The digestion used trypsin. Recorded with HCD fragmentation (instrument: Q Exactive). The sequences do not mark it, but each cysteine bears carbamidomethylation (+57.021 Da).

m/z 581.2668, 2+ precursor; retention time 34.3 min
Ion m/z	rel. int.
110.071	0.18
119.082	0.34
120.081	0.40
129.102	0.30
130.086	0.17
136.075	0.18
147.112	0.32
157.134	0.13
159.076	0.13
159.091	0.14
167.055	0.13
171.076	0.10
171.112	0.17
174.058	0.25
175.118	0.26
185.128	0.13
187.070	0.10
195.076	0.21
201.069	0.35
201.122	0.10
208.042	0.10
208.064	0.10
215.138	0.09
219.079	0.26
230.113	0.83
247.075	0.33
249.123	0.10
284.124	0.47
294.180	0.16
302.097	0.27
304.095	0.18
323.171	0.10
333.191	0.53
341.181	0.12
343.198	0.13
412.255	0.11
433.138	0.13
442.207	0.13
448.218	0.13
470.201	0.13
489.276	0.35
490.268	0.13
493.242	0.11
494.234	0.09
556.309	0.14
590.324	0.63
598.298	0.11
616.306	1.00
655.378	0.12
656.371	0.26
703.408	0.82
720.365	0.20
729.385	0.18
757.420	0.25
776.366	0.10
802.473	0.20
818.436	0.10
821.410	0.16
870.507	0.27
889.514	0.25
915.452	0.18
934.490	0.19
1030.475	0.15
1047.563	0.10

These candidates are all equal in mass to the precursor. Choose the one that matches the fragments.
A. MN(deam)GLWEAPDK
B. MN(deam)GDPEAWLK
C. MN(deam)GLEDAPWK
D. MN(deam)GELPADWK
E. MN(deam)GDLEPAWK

Final answer: D, MN(deam)GELPADWK.

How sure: firm, 99%
Fragment matches: y1 (147.112), y2 (333.191), y3 (448.218), y5 (616.306), y6 (729.385), y8 (915.452), y9 (1030.475), b2 (247.075), b3 (304.095), b4 (433.138), y1-H2O (129.102), y1-NH3 (130.086), y5-H2O (598.298), a2 (219.079), internal PAD (284.124), internal N(deam)GE (302.097), internal PADW (470.201), imm W (159.091)